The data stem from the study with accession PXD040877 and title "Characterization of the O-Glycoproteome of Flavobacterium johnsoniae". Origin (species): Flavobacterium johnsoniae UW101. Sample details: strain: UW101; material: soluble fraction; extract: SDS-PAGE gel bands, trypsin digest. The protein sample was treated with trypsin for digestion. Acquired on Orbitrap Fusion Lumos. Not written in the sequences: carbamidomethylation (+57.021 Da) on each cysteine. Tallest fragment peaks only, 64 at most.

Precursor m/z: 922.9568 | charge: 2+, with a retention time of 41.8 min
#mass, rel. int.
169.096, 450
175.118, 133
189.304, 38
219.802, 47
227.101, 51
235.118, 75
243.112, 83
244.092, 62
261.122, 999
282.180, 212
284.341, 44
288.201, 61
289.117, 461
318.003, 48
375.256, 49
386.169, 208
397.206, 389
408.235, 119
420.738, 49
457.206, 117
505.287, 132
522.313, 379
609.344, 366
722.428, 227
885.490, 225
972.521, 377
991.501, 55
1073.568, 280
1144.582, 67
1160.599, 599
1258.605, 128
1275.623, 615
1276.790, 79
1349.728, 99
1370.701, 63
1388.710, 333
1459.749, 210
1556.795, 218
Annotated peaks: a2 = 261.122, y11 = 1275.623, y10 = 1160.599, b2 = 289.117, int PA = 169.096, int PALD = 397.206, y4 = 522.313, y8 = 972.521, y5 = 609.344, y12 = 1388.710, y9 = 1073.568, y6 = 722.428, y7 = 885.490, y14 = 1556.795, int PAL = 282.180, y13 = 1459.749, b3 = 386.169, y1 = 175.118, y4-NH3 = 505.287, y11-NH3 = 1258.605, y3-NH3 = 408.235, b4 = 457.206, int PH = 235.118, y12-H2O = 1370.701, y2 = 288.201
Best candidate: [+26.0157]-DFPALDSTSYLSPHLR, probable
PTMs: an acetaldehyde adduct on the N-terminus | Theoretical neutral mass: 1843.9105 Da | Explained intensity: 91% | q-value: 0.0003 | Taxon: Flavobacterium johnsoniae | Measured neutral mass: 1843.899 Da | Order taken from the database: D1-F2, P13-H14